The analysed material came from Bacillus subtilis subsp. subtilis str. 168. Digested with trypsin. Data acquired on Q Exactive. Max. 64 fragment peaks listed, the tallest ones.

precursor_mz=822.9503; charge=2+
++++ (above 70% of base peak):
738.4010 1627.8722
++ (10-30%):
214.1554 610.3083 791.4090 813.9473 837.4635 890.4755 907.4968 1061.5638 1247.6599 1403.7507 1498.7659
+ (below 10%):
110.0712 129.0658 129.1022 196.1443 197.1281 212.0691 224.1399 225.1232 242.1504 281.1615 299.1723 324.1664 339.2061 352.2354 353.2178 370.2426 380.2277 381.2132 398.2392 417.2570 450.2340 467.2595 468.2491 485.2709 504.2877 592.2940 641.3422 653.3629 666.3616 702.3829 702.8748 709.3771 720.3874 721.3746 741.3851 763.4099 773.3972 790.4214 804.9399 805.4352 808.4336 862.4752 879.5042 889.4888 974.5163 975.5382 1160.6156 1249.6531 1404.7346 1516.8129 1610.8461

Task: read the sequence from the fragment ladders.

The precursor at m/z 822.9503 with charge 2+ has a neutral mass of 1643.886 Da.

Take water plus a proton (19.018) as the start and read the y series from the C-terminus:
y? 417.2570: +398.2392 = residues left unassigned
y? 504.2877: +87.0307 = S
y? 641.3422: +137.0545 = H
y? 738.4010: +97.0588 = P
y? 837.4635: +99.0625 = V
y? 974.5163: +137.0528 = H
y? 1061.5638: +87.0475 = S
y? 1160.6156: +99.0518 = V
y? 1247.6599: +87.0443 = S
y? 1403.7507: +156.0908 = a gap (could be R, or G + V, in either order)
Between the last y ion and the whole peptide (MH+): 241.14 = a gap (could be L/I + Q, in either order)

Reading from the N-terminal end, the b series starts at a proton (1.007):
b2 242.1504: +241.1431 = a gap (could be L/I + Q, in either order)
b3 299.1723: +57.0219 = G
b4 398.2392: +99.0669 = V
b5 485.2709: +87.0317 = S
b? 808.4336: +323.1627 = residues left unassigned
b? 907.4968: +99.0632 = V
b? 1498.7659: +591.2691 = residues left unassigned
Whole peptide (MH+, less water) minus the last b ion: 128.12 = K

The complement of y 417.2570 lies 270.12 from b 1498.7659: residues left unassigned

Result: <241.1431>GVSVSHVPHS<270.12>K, incomplete where a mass is shown.

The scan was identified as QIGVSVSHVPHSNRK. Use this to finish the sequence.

241.1431 Da is QI, whose residues add up to 241.143.
270.12 Da is NR, whose residues add up to 270.144.
Peptide mass: 1643.886 Da (calculated).

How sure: secure, 99%
Annotated peaks: 110.07: imm(H) | 129.10: y1-H2O | 197.13: int(VP) | 214.16: a2 | 224.14: b2-H2O | 225.12: b2-NH3 | 242.15: b2 | 281.16: b3-H2O | 299.17: b3 | 324.17: int(VSH) | 370.24: a4 | 380.23: b4-H2O | 381.21: b4-NH3 | 398.24: b4 | 417.26: y3 | 467.26: b5-H2O | 468.25: b5-NH3 | 485.27: b5 | 504.29: y4 | 592.29: int(PHSNR) | 641.34: y5 | 653.36: b7-H2O | 702.38: y13²⁺ | 720.39: y6-H2O | 721.37: y6-NH3 | 738.40: y6 | 741.39: b14-NH3²⁺ | 790.42: b8-H2O | 791.41: b8-NH3 | 808.43: b8 | 813.95: prec-H2O²⁺ | 837.46: y7 | 879.50: a9 | 889.49: b9-H2O | 890.48: b9-NH3 | 907.50: b9 | 974.52: y8 | 1061.56: y9 | 1160.62: y10 | 1247.66: y11 | 1403.75: y13 | 1498.77: b14 | 1516.81: y14